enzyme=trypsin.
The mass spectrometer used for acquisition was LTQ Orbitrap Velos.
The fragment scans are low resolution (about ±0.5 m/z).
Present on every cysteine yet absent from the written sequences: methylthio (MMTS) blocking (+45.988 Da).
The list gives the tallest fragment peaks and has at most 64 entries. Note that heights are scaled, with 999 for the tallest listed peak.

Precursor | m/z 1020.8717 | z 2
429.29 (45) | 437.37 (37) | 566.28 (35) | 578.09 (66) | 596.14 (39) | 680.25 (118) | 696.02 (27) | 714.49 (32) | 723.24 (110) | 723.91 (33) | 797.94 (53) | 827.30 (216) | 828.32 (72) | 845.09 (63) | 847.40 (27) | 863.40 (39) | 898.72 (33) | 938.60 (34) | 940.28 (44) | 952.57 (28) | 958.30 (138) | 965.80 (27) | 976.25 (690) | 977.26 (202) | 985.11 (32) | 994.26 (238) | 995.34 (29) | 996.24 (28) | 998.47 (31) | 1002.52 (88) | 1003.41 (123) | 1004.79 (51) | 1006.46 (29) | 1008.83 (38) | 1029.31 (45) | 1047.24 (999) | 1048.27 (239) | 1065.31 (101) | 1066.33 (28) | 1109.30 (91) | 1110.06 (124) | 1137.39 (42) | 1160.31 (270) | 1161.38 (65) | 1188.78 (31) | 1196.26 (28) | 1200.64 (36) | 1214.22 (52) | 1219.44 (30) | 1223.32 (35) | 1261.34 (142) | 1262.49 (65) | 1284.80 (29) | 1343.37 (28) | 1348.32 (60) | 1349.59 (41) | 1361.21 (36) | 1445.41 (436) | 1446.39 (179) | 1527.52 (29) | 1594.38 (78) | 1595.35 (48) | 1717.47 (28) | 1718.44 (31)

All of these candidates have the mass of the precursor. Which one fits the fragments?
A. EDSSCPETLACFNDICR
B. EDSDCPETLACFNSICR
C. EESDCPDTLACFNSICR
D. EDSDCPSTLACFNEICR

D, which is EDSDCPSTLACFNEICR. Match counts for b and y ions: 4 for A, 10 for B, 3 for C and 20 for D.

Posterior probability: 99%
Fragment annotation: 566.28 -> y4 | 680.25 -> y5 | 827.30 -> y6 | 976.25 -> y7 | 1047.24 -> y8 | 1160.31 -> y9 | 1261.34 -> y10 | 1348.32 -> y11 | 1445.41 -> y12 | 723.24 -> y12^2 | 1594.38 -> y13 | 898.72 -> y15^2 | 596.14 -> b5 | 994.26 -> b9 | 1065.31 -> b10 | 1214.22 -> b11 | 1361.21 -> b12 | 1717.47 -> b15 | 958.30 -> y7-H2O | 1029.31 -> y8-H2O | 578.09 -> b5-H2O | 1196.26 -> b11-H2O | 1343.37 -> b12-H2O | 828.32 -> y6 M+1 | 977.26 -> y7 M+1 | 995.34 -> b9 M+1 | 1048.27 -> y8 M+1 | 1066.33 -> b10 M+1 | 1161.38 -> y9 M+1 | 1262.49 -> y10 M+1 | 1446.39 -> y12 M+1 | 1595.35 -> y13 M+1 | 1718.44 -> b15 M+1